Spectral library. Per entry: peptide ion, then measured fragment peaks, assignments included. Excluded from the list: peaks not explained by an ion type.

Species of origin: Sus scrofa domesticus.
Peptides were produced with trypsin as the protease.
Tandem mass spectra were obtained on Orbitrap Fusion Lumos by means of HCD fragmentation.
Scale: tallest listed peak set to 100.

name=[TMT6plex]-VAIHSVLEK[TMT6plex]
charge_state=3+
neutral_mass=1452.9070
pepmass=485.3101
#m/z,Relative (%),Annotation
110.071,64,immonium H
230.170,99,tag ion
301.243,10,a(1)
325.713,25,b(4) 2+
329.238,27,b(1)
360.223,32,b(5)-H2O 2+
369.229,23,b(5) 2+
372.281,8,a(2)
376.275,59,y(1)
400.275,82,b(2)
466.297,31,b(7)-H2O 2+
487.308,7,y(2)-H2O
505.318,33,y(2)
513.359,100,b(3)
618.402,29,y(3)
717.469,8,y(4)
804.501,11,y(5)
//
Assignment confidence: 99%

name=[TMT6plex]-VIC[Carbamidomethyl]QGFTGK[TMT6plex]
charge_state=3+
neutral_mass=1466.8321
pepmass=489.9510
#m/z,Relative (%),Annotation
120.081,53,immonium F
133.043,11,immonium C(cam)
230.170,100,tag ion
301.244,19,a(1)
329.239,60,b(1)
376.276,39,y(1)
414.328,8,a(2)
433.297,55,y(2)
442.323,67,b(2)
534.345,51,y(3)
574.358,11,a(3)
602.353,26,b(3)
681.413,7,y(4)
702.417,8,a(4)
730.411,13,b(4)
738.435,6,y(5)
787.433,19,b(5)
//
Assignment confidence: 99%

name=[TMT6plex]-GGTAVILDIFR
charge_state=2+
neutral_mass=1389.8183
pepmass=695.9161
#m/z,Relative (%),Annotation
120.081,36,immonium F
158.092,17,y(1)-NH3
175.119,68,y(1)
230.170,100,tag ion
305.160,13,y(2)-NH3
435.271,53,y(3)
445.261,10,b(3)
516.298,30,b(4)
615.366,48,b(5)
728.450,26,b(6)
956.560,44,b(8)
//
Assignment confidence: 99%

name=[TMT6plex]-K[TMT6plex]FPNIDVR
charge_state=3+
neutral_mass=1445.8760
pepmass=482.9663
#m/z,Relative (%),Annotation
120.081,6,immonium F
158.092,8,y(1)-NH3
175.119,37,y(1)
212.103,9,int PN
230.170,39,tag ion
257.160,10,y(2)-NH3
274.187,100,y(2)
294.218,10,b(1) 2+
325.187,2,int PNI
359.171,2,int FPN
367.752,13,b(2) 2+
440.214,7,int PNID
473.300,25,b(4) 2+
529.842,2,b(5) 2+
559.434,2,a(1)
587.356,20,b(6) 2+
587.429,5,b(1)
616.342,2,y(5)
713.394,7,y(6)
860.461,3,y(7)
945.594,2,b(4)
//
Assignment confidence: 99%

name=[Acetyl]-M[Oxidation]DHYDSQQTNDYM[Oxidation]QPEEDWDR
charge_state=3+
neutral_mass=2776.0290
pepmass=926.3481
#m/z,Relative (%),Annotation
110.071,38,immonium H
136.076,35,immonium Y
158.092,15,y(1)-NH3
159.092,21,immonium W
175.119,95,y(1)
199.107,20,int PE-CO
216.097,10,int SQ
225.098,30,int DH-CO
227.102,19,int PE
241.082,13,b(2)-CH4SO
253.093,23,int DH
273.119,14,y(2)-NH3
290.146,15,y(2)
331.124,18,int DSQ
356.145,15,int PEE
378.141,62,b(3)-CH4SO
414.144,32,a(3)
416.156,12,int DHY
442.139,46,b(3)
471.172,21,int PEED
476.225,100,y(3)
531.183,13,int DHYD
541.204,20,b(4)-CH4SO
577.207,19,a(4)
591.252,33,y(4)
605.202,20,b(4)
656.231,38,b(5)-CH4SO
720.229,45,b(5)
720.293,16,y(5)
743.263,13,b(6)-CH4SO
789.250,21,b(6)-H2O
807.260,23,b(6)
849.336,16,y(6)
871.319,17,b(7)-CH4SO
917.309,11,b(7)-H2O
935.318,23,b(7)
946.389,93,y(7)
1056.437,11,y(8)-H2O
1057.420,29,y(8)-NH3
1157.486,17,y(9)-CH4SO
//
Assignment confidence: 99%